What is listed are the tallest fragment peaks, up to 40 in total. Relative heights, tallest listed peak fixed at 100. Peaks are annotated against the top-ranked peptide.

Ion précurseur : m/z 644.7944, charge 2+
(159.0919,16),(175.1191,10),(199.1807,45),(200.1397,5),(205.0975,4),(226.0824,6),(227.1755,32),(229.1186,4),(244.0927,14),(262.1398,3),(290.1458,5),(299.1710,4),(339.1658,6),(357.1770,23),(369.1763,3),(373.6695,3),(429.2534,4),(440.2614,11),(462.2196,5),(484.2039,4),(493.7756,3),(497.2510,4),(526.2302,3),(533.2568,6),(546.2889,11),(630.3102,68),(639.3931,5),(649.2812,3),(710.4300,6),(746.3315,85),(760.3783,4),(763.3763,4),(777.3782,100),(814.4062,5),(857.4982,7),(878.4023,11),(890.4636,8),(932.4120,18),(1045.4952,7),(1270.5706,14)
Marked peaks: y1 +R at 175.1191, y2 +D at 290.1458, y5 +TEE at 649.2812, y6 +P at 746.3315, y6²⁺ at 373.6695, y7 +W at 932.4120, y8 +L at 1045.4952, b2 +QD at 244.0927, b3 +L at 357.1770, b2-H2O at 226.0824, b3-H2O at 339.1658, b4-NH3 at 526.2302, imm W at 159.0919
Leading candidate: QDLWPTEEDR (high)
Elemental formula: C55H81N15O21; Bonds covered: 6 of 9; Source protein: Condensin-2 complex subunit H2 (Ncaph2, Q8BSP2); Residues: 414-423; Taxon: Mus musculus; Observed mass: 1287.574 Da; Stretches of unproven order: Q1-D2, T6-E8

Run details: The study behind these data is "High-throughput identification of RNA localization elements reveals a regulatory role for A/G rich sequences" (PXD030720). Species sampled: Mus musculus. Sample conditions: material: RNA pull-down eluate from differentiated neuronal cell lysate; extract: desthiobiotinylated RNA affinity purification. Digested with trypsin. What were the spectra measured on? Q Exactive HF. The software merged each recognised isotope cluster into one peak at charge 1.